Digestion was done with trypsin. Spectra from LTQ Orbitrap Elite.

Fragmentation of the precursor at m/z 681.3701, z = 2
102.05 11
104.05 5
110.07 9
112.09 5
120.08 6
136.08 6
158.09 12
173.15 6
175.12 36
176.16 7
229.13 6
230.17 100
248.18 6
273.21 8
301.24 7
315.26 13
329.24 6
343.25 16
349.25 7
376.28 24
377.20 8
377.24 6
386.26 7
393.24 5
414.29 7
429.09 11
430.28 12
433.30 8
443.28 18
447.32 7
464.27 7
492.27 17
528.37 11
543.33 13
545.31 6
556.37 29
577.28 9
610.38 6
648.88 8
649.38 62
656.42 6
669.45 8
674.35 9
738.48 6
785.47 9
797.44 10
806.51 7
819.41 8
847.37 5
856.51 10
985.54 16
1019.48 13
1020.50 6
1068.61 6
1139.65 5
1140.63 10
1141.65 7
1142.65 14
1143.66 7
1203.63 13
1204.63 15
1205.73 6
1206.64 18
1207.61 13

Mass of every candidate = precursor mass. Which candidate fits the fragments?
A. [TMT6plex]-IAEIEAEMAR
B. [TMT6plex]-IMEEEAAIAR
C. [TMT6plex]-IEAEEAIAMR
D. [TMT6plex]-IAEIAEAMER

The peptide is [TMT6plex]-IAEIEAEMAR (A). The b and y ion matches total 12 for A, 4 for B, 7 for C and 8 for D.

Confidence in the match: confident, 99%
Peak assignments: 175.12 -> y_1; 377.20 -> y_3; 577.28 -> y_5; 819.41 -> y_7; 1019.48 -> y_9; 343.25 -> b_1; 414.29 -> b_2; 543.33 -> b_3; 656.42 -> b_4; 785.47 -> b_5; 856.51 -> b_6; 985.54 -> b_7; 158.09 -> y_1-NH3; 229.13 -> y_2-NH3; 315.26 -> a_1; 102.05 -> imm E; 104.05 -> imm M; 112.09 -> imm R-NH3; 230.17 -> cleaved tag